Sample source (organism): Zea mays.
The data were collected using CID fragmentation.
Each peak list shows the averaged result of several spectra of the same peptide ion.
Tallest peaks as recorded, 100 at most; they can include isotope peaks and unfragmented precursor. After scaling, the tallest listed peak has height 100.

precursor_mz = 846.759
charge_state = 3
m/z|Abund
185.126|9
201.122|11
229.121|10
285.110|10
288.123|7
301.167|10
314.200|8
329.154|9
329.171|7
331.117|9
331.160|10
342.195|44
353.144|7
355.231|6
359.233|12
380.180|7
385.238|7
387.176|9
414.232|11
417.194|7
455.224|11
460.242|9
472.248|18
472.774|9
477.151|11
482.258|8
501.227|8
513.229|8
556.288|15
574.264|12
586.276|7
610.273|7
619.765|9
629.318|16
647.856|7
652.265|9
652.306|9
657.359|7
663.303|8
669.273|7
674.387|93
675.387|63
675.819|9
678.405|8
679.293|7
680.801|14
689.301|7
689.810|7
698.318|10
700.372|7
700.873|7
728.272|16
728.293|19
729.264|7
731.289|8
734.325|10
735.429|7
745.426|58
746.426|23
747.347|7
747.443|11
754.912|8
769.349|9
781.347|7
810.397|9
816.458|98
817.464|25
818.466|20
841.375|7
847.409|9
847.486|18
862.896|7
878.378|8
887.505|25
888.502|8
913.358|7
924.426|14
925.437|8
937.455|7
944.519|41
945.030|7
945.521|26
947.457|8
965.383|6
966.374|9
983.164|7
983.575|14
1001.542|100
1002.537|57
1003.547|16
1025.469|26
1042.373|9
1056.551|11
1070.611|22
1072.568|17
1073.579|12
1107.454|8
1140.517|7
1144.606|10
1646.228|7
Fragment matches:
m/z 359.233: y3
m/z 674.387: y6
m/z 745.426: y7
m/z 816.458: y8
m/z 887.505: y9
m/z 944.519: y10
m/z 472.774: y10++
m/z 1001.542: y11
m/z 1072.568: y12
m/z 229.121: b2
m/z 342.195: b3
m/z 810.397: b7
m/z 924.426: b8
m/z 1025.469: b9
m/z 1140.517: b10
m/z 657.359: y6-NH3
m/z 937.455: y20-H2O++
m/z 482.258: b5-H2O
m/z 629.318: b6-H2O
m/z 201.122: a2
m/z 314.200: a3
m/z 185.126: int(LA)
m/z 331.117: int(NTD)
m/z 385.238: int(LLAS)
m/z 455.224: int(PSAAAG)
m/z 675.387: y6 isotope
m/z 746.426: y7 isotope
m/z 817.464: y8 isotope
m/z 818.466: y8 2nd isotope
m/z 888.502: y9 isotope
m/z 925.437: b8 isotope
m/z 945.521: y10 isotope
m/z 1002.537: y11 isotope
m/z 1003.547: y11 2nd isotope
m/z 1073.579: y12 isotope
Peptide call: DLLASFYNTDPSAAAGGAAAPAFLAR
Match probability: 99%